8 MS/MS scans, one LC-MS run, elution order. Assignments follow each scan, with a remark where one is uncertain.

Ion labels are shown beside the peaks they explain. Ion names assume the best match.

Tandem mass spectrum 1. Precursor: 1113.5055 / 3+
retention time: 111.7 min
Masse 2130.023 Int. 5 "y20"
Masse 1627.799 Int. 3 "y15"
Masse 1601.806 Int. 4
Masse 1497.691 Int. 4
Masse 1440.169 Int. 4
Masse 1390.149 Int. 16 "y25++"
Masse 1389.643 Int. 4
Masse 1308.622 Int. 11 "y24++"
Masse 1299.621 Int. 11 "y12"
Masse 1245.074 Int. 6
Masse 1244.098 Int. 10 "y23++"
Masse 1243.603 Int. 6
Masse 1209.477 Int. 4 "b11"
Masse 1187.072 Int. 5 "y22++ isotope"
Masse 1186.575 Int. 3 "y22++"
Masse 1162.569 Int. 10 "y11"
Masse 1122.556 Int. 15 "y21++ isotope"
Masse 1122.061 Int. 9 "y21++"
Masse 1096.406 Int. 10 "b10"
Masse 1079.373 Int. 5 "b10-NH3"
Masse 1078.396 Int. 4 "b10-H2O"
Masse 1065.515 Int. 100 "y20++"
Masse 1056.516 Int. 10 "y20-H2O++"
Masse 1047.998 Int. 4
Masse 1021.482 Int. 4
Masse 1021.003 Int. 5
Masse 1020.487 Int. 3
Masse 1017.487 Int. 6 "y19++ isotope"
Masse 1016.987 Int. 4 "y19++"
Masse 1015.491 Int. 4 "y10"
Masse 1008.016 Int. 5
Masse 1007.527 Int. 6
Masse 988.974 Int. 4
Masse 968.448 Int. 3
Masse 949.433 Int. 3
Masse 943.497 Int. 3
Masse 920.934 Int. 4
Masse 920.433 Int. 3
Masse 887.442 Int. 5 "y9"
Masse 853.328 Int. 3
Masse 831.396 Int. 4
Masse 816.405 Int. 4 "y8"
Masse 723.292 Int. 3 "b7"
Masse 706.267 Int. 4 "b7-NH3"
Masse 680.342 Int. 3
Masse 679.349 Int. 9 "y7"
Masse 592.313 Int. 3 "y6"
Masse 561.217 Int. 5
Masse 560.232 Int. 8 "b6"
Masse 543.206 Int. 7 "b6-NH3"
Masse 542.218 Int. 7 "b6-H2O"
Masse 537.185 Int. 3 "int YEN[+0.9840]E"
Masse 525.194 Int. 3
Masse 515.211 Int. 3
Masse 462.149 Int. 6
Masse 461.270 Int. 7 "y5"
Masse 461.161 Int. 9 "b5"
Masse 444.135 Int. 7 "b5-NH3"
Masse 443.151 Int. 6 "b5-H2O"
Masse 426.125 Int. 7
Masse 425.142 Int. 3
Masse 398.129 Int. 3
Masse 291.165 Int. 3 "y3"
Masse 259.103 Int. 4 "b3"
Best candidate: SGNSDVYEN[+0.9840]EIPGGQYTNLHFQAHSMGLGSK (70%)

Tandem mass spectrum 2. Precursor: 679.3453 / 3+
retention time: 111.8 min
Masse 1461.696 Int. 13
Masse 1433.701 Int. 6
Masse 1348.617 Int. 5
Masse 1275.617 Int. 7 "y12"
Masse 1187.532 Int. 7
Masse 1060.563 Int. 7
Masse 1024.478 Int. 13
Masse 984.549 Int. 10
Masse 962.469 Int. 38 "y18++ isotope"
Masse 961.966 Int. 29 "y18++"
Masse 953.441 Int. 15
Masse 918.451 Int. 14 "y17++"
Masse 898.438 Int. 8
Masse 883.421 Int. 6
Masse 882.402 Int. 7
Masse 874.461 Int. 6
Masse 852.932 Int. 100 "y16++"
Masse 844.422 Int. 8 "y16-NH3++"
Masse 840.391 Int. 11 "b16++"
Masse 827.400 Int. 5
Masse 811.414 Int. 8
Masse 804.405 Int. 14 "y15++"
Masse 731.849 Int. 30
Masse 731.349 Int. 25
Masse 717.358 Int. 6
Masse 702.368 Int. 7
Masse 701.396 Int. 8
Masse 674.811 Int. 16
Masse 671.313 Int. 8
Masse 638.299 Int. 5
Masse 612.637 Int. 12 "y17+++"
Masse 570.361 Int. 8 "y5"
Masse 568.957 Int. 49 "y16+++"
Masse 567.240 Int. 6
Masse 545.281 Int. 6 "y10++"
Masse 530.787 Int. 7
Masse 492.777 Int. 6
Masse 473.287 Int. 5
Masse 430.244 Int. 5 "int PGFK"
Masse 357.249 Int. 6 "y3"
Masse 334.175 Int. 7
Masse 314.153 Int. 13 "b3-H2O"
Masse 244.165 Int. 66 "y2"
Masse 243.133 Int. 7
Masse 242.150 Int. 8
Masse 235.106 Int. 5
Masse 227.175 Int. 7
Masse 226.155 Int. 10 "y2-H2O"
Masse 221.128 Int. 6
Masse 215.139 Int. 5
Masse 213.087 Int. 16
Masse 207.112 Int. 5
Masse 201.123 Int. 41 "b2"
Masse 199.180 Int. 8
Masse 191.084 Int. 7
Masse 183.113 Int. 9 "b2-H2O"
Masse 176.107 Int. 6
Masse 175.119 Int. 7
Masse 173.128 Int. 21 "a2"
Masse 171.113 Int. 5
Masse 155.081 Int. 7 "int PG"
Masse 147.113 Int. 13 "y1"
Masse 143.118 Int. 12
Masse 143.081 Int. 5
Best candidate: ISMPGFKGEGPEVDVNLPK + a sodium ion in place of a proton (+21.982 Da) (site open) (90%)
Protein match: Neuroblast differentiation-associated protein AHNAK (AHNAK, Q09666)

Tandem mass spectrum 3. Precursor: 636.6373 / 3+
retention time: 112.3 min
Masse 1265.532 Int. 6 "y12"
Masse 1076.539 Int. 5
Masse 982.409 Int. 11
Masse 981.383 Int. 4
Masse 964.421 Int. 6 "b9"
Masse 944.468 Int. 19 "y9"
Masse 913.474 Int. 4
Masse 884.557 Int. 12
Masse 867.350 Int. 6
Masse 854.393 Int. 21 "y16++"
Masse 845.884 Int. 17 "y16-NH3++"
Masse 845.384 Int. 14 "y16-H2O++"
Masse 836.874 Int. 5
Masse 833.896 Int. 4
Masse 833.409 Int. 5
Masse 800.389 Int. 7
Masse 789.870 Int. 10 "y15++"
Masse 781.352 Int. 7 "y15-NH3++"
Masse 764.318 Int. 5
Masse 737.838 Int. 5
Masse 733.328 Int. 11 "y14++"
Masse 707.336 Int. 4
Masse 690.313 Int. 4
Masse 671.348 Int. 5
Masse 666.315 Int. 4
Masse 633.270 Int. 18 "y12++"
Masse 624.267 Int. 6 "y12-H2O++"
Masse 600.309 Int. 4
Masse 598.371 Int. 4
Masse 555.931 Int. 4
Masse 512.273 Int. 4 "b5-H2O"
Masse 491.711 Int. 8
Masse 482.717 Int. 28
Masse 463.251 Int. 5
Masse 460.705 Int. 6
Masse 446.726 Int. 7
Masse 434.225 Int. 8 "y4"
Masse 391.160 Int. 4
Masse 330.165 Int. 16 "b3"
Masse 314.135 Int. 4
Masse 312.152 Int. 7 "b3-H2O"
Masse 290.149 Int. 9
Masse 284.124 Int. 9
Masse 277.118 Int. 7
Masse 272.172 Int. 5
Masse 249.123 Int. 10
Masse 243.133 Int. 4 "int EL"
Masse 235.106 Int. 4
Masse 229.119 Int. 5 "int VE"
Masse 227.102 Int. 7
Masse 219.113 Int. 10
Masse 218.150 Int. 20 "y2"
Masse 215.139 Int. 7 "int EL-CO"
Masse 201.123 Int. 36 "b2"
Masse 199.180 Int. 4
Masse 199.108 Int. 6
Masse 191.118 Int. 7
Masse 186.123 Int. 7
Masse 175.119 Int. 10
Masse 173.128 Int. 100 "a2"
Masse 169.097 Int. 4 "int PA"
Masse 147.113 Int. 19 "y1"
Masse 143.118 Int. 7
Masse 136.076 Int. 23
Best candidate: TVELSIPADPANLDSEAK, carrying a potassium ion in place of a proton (+37.956 Da) at an undetermined site (40%)

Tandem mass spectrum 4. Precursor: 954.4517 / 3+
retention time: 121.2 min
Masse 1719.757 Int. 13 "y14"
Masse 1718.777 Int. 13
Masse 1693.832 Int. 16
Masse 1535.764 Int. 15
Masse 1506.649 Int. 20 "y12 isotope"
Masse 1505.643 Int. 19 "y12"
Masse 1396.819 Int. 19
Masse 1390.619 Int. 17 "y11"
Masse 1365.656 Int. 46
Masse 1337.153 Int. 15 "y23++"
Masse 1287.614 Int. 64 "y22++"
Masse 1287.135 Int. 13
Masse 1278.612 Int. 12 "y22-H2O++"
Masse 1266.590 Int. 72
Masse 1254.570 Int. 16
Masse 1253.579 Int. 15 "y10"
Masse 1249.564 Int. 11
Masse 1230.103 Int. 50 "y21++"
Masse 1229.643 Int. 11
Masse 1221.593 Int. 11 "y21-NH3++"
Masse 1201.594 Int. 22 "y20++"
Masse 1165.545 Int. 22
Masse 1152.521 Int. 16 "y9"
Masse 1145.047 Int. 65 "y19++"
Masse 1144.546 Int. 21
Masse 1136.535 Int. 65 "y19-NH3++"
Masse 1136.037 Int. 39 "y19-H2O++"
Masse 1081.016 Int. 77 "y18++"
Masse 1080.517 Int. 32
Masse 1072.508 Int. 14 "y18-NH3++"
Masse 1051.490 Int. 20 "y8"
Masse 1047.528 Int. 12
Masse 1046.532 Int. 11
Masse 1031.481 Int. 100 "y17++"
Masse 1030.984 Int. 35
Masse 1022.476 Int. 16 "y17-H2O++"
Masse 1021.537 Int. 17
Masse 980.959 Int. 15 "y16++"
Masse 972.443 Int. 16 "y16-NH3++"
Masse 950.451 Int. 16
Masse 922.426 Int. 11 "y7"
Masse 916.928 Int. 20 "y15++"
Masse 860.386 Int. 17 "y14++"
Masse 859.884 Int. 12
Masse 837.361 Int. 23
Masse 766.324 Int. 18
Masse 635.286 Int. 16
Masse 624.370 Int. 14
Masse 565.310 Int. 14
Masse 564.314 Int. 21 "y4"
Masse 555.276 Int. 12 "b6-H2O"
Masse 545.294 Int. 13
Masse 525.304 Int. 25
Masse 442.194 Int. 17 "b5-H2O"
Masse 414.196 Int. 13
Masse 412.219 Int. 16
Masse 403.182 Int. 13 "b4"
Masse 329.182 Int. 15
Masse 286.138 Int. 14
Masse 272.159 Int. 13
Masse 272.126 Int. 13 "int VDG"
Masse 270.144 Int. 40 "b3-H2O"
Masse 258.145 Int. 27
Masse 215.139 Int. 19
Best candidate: STVDGLQVTQLN[+0.9840]VDHTTENEDELFR (80%)

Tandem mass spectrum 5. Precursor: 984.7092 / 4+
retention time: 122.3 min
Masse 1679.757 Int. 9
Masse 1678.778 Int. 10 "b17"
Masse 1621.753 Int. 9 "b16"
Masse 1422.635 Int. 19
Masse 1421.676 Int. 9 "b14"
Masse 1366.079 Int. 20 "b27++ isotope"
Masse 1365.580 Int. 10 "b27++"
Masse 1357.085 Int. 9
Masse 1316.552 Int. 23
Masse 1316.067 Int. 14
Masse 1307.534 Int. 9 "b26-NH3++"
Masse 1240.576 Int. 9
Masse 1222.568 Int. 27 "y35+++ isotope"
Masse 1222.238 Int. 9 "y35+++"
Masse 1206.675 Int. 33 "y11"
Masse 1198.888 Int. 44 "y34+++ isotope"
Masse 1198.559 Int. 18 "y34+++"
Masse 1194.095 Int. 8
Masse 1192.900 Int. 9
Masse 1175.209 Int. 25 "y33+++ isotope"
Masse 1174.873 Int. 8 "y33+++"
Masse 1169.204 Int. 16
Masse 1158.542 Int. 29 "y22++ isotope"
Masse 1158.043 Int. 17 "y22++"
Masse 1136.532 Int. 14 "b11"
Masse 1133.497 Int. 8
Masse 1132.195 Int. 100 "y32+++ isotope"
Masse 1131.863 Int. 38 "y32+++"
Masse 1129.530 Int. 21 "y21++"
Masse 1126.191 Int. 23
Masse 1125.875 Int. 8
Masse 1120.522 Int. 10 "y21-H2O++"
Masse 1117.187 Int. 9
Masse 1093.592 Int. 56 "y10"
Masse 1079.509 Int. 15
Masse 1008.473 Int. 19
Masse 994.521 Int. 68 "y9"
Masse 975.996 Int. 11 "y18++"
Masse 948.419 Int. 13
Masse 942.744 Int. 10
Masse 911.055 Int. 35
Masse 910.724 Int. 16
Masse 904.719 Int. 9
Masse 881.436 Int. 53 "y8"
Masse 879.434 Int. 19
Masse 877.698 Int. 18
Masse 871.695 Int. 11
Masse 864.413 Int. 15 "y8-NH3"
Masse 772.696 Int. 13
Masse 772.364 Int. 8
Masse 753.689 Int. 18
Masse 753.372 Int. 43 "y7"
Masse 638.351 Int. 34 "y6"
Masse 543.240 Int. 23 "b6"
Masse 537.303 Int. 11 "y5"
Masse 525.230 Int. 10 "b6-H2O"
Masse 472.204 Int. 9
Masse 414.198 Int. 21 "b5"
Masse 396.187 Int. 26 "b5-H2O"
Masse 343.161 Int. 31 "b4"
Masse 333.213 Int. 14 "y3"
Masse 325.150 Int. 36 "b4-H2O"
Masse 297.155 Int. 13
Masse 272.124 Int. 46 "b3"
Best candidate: EAAAAEPPRENGLDEAGPGDETTGQEVIVIQDTGFSVK with a calcium ion in place of two protons (+37.947 Da) (unlocalised) (40%)

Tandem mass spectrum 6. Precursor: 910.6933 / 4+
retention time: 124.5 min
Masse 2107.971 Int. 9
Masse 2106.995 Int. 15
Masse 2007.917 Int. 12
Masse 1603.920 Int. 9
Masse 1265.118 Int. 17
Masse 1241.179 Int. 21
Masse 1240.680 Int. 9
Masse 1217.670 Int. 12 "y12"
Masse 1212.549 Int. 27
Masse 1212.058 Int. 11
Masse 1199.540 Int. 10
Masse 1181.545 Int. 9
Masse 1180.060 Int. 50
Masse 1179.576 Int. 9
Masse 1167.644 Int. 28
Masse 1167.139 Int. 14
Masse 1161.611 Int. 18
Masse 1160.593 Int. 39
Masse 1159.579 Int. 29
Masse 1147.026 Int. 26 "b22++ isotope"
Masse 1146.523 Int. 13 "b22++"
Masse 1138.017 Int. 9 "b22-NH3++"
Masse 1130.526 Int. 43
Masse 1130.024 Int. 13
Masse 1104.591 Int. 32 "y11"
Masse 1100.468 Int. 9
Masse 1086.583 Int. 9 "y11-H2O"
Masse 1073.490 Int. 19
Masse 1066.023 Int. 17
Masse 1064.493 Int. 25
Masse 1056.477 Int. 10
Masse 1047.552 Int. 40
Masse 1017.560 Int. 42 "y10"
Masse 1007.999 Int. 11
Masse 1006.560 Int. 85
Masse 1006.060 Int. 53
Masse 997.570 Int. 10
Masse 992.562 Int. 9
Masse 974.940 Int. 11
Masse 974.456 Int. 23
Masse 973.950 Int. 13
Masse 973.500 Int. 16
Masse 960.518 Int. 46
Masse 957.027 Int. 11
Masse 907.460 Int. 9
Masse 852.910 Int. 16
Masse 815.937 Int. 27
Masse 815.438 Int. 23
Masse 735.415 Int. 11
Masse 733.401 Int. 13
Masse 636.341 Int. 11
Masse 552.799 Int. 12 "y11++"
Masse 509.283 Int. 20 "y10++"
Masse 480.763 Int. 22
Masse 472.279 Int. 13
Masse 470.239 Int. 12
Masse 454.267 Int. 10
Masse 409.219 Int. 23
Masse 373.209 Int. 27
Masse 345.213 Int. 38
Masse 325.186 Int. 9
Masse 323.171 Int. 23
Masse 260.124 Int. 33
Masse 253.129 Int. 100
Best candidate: GISEDSHLESLQDVGQSAAPTFMISPETVTGTGKK + a sodium ion in place of a proton (+21.982 Da) (site open) (40%)

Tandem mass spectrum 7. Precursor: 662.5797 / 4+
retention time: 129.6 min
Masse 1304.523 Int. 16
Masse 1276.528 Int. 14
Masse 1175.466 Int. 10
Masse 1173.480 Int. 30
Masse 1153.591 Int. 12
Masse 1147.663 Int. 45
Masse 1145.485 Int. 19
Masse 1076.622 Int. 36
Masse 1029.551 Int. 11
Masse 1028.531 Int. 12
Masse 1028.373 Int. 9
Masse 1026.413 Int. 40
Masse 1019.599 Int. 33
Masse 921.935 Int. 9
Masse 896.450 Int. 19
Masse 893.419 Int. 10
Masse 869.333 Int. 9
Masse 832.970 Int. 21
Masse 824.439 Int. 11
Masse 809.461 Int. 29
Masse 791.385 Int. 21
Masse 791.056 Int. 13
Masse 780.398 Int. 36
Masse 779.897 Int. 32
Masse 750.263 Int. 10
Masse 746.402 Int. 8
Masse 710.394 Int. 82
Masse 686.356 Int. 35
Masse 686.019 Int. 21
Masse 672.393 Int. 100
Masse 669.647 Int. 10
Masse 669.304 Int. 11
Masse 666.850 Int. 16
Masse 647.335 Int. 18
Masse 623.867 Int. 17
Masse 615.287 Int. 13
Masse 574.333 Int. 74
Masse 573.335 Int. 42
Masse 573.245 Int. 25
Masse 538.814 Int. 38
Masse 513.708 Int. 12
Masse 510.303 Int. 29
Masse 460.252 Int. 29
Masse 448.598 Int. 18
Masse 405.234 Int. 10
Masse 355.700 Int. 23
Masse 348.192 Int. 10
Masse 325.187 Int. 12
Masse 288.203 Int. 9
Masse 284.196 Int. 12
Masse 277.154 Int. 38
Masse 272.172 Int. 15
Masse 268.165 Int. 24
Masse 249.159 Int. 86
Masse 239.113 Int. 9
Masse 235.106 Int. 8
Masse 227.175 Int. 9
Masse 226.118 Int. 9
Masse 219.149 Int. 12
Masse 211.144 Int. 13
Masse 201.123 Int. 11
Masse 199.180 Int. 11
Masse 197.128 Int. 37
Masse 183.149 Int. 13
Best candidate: unassigned

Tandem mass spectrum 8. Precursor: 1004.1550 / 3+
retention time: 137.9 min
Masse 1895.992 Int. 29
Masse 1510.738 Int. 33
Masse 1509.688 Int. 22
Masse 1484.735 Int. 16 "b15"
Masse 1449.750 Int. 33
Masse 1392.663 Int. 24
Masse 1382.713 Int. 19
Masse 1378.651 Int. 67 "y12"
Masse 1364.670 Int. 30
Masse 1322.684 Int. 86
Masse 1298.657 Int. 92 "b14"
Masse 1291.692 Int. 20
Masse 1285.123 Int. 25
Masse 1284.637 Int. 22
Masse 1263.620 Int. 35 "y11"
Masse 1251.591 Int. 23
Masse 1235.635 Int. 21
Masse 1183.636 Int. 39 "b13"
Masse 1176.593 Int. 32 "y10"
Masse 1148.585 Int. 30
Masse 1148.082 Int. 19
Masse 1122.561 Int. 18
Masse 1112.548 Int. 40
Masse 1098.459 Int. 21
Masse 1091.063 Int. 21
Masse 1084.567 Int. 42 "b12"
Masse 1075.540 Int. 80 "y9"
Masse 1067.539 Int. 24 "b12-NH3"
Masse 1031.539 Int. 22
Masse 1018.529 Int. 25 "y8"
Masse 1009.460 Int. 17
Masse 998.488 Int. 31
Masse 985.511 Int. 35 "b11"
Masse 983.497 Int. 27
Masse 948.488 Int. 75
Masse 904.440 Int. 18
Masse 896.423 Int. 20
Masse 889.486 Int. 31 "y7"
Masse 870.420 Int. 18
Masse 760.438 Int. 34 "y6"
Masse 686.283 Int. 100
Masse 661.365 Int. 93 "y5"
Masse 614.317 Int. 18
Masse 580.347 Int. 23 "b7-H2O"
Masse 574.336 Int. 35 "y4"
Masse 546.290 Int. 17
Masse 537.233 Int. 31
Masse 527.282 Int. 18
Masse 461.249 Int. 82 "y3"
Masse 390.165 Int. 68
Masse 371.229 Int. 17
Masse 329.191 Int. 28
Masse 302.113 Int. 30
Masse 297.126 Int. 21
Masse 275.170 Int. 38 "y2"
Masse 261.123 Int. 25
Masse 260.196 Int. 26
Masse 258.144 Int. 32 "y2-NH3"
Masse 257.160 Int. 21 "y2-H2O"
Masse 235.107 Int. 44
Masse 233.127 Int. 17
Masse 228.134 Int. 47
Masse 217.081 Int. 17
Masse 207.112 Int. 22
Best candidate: LGVGTGISNGEVVDWM[+15.9949]DSTGEEVSLWQK with an M+1 precursor (75%) or LGVGTGISNGEVVDW[+15.9949]MDSTGEEVSLWQK with an M+1 precursor (15%)
These differ only in where the modification sits.

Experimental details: Species listed for the study: Homo sapiens and Mus musculus. Protease: trypsin. Instrument = Q Exactive.